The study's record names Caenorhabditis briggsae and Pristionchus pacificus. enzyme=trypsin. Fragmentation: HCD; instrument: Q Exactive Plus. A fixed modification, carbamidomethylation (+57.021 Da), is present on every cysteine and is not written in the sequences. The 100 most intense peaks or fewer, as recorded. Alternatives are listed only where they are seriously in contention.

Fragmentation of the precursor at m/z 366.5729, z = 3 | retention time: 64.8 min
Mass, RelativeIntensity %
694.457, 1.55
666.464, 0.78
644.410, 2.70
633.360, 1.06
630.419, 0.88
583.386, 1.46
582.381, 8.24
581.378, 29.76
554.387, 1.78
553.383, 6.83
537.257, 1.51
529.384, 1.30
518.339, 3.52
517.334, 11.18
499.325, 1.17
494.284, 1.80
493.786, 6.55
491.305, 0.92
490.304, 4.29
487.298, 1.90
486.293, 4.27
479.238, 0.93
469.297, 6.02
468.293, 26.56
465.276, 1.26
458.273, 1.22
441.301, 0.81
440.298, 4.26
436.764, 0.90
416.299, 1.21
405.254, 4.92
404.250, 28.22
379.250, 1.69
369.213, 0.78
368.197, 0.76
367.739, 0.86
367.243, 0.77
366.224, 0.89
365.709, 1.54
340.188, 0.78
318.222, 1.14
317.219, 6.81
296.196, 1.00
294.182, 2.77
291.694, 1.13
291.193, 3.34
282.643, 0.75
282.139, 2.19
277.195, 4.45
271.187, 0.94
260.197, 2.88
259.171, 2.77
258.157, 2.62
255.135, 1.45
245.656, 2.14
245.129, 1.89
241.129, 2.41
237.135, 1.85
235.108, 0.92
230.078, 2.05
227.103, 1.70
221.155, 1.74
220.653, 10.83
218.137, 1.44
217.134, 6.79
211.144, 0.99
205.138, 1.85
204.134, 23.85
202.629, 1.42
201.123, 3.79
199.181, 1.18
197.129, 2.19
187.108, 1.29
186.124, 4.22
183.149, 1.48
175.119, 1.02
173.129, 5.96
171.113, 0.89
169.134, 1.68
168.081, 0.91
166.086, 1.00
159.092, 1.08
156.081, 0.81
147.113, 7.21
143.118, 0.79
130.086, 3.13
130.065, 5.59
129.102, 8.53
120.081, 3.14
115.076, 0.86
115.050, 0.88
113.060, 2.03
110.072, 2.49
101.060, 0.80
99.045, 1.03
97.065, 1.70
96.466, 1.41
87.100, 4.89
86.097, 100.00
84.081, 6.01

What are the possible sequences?
TRPLLISLGK - firm, 99%

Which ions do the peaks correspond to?
| m/z | ion |
|---|---|
| 147.113 | y1 |
| 204.134 | y2 |
| 317.219 | y3 |
| 404.250 | y4 |
| 202.629 | y4^2+ |
| 517.334 | y5 |
| 259.171 | y5^2+ |
| 630.419 | y6 |
| 258.157 | b2 |
| 468.293 | b4 |
| 581.378 | b5 |
| 291.193 | b5^2+ |
| 694.457 | b6 |
| 129.102 | y1-H2O |
| 130.086 | y1-NH3 |
| 186.124 | y2-H2O |
| 187.108 | y2-NH3 |
| 499.325 | y5-H2O |
| 241.129 | b2-NH3 |
| 440.298 | a4 |
| 553.383 | a5 |
| 666.464 | a6 |
| 143.118 | int(LG-CO) |
| 171.113 | int(LG) |
| 173.129 | int(IS-CO) |
| 183.149 | int(PL-CO) |
| 201.123 | int(IS) |
| 211.144 | int(PL) |
| 367.243 | int(RPL) |
| 84.081 | immonium K-NH3 |
| 86.097 | immonium L/I |
| 87.100 | immonium L/I isotope |
| 205.138 | y2 isotope |
| 291.694 | b5^2+ isotope |
| 318.222 | y3 isotope |
| 405.254 | y4 isotope |
| 441.301 | a4 isotope |
| 469.297 | b4 isotope |
| 518.339 | y5 isotope |
| 554.387 | a5 isotope |
| 582.381 | b5 isotope |
| 583.386 | b5 2nd isotope |

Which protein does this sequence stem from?
Rpn-6.1 (WBGene00206285, A0A2A6BB37, Pristionchus pacificus), residues 66 to 75.

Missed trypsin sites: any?
None were missed.